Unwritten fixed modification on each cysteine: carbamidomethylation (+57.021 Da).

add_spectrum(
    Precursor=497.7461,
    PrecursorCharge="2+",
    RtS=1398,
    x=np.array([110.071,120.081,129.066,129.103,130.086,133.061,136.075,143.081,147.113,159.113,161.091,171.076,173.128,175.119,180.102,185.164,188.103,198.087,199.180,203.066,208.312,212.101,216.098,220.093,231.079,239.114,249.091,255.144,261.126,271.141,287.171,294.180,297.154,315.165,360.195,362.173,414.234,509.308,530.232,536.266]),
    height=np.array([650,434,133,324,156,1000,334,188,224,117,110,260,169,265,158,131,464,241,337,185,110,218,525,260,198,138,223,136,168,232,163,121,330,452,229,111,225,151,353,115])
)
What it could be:
#1 NTVVIM[+15.9949]TSN (very strong, 99%)
Modified residues: oxidation on M6; Molecular formula: C40H71N11O16S; Calculated mass: 993.4801 Da; Neutral mass: 993.478 Da; Termini: one end was not made by the enzyme; Order taken from the database: N1-T2, I5-T7
Fragment annotation: y1 (133.06); b2 (216.10); a2 (188.10); b3 (315.17); b3-H2O (297.15); y2 (220.09); b2-H2O (198.09); int(VIM[+15.9949]) (360.20); b4 (414.23); y2-NH3 (203.07); a3 (287.17); b5-H2O (509.31); int(IM[+15.9949]T) (362.17)

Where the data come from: Digestion: trypsin. Acquired on Q Exactive with HCD.